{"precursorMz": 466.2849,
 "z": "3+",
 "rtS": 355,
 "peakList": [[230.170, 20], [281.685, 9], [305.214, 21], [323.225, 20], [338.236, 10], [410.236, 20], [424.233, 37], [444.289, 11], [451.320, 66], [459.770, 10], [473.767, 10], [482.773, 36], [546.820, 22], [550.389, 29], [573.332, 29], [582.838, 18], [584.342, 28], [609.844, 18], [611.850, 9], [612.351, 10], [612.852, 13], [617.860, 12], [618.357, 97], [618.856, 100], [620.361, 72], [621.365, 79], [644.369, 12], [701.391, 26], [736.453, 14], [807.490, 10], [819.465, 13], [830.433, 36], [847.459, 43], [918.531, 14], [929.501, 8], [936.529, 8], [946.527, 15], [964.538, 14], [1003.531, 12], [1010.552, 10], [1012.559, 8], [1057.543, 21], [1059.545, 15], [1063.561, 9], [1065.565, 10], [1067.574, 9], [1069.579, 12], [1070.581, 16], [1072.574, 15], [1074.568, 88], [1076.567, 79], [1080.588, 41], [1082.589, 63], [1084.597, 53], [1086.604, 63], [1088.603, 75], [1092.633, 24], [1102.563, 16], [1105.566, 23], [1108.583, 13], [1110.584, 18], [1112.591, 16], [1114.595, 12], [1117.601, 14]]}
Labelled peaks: 451.320 = y1 +K[TMTpro], 550.389 = y2 +V, 736.453 = y4 +GE, 807.490 = y5 +A, 936.529 = y6 +E, 847.459 = b5, 424.233 = b5++, 946.527 = b6 +V, 473.767 = b6++, 573.332 = b2-NH3, 644.369 = b3-NH3, 701.391 = b4-NH3, 830.433 = b5-NH3, 929.501 = b6-NH3, 819.465 = a5, 918.531 = a6, 305.214 = whole tag
Best hit: [TMTpro]-REAGEVK[TMTpro]
ID confidence: near certain
Runners-up: none
PTMs: a TMTpro tag on the N-terminus and a TMTpro tag on K7
Chemical formula: C48[13C]14H107N13[15N]4O18
Monoisotopic mass: 1395.8331 Da
Share of listed intensity explained: 22%
Backbone bonds with an ion: 5 of 6
Organism: Saccharomyces cerevisiae
Measured neutral mass: 1395.833 Da
Order not fixed by the main ion series: G4-E5

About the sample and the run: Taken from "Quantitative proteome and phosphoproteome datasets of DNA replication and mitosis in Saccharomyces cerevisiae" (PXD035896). The biological material was derived from Saccharomyces cerevisiae. Conditions of this sample: strain: W303; material: cells; genotype: wild type; medium: YEPD (yeast extract, peptone, glucose); method: TMT isobaric labelling. Proteins were subjected to digestion with trypsin. Fragmented by HCD.